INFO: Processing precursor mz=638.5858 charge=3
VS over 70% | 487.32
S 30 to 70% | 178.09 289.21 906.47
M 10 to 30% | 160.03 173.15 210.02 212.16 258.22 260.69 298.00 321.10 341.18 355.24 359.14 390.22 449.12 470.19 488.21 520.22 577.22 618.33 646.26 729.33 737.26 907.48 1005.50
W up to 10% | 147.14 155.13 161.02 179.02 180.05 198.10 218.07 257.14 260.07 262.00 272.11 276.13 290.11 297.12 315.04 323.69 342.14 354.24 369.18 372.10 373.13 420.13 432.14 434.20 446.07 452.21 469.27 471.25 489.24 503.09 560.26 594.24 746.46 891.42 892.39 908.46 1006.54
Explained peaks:
- 147.14: y1
- 258.22: y2-H2O
- 260.69: b4^2+
- 276.13: y2
- 289.21: b5^2+
- 321.10: b2
- 390.22: y3
- 432.14: b3-NH3
- 449.12: b3
- 469.27: y4-H2O
- 470.19: y4-NH3
- 487.32: y4
- 488.21: y4 M+1
- 520.22: b4
- 560.26: b5-NH3
- 577.22: b5
- 618.33: y5
- 729.33: y6-NH3
- 737.26: b6
- 746.46: y6
- 891.42: b8-H2O
- 906.47: y7
- 907.48: y7 M+1
- 1005.50: y8
- 1006.54: y8 M+1
Possible sequences:
1. C(cam)C(cam)QAGC(cam)ATVC(cam)QMPNEK (near certain, 99%)
Mods: carbamidomethylation on C1, carbamidomethylation on C2, carbamidomethylation on C6 and carbamidomethylation on C10; Monoisotopic mass: 1912.7358 Da; Precursor error: -0.1 ppm; Explained intensity: 55%; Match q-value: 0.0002; Precursor neutral mass: 1912.736 Da

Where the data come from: Digestion: trypsin. Spectra were acquired by HCD fragmentation. Fragment tolerance: 0.5 m/z.